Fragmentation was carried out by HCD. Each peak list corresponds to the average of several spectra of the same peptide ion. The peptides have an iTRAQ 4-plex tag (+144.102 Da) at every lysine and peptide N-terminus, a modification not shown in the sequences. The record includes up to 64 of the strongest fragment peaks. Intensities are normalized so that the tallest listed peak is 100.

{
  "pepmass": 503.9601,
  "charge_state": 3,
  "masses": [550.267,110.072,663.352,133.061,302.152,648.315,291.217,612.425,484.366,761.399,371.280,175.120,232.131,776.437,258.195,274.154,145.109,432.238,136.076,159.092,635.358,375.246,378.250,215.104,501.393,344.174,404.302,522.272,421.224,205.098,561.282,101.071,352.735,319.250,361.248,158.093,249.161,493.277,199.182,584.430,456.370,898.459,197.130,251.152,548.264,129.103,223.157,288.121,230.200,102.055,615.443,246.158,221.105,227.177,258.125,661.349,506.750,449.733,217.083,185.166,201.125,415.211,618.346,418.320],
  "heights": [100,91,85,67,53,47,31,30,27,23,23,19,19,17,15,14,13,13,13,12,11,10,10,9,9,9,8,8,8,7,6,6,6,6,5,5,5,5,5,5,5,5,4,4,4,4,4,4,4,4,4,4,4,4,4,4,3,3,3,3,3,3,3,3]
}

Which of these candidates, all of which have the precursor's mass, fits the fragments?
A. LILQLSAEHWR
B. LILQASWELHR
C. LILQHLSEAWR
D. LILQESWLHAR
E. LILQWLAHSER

C, i.e. LILQHLSEAWR.

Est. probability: 0.99
Fragment annotation:
101.07 Imm-Q
102.06 Imm-E
110.07 Imm-H
145.11 cleaved tag
158.09 y1-NH3+
159.09 Imm-W
175.12 y1+
230.20 a1+
258.20 b1+
288.12 SEA internal
344.17 y2-NH3+
371.28 b2+
375.25 b5++
415.21 y3-NH3+
432.24 y3+
449.73 y7++
456.37 a3+
484.37 b3+
561.28 y4+
584.43 a4+
612.43 b4+
648.32 y5+
761.40 y6+
898.46 y7+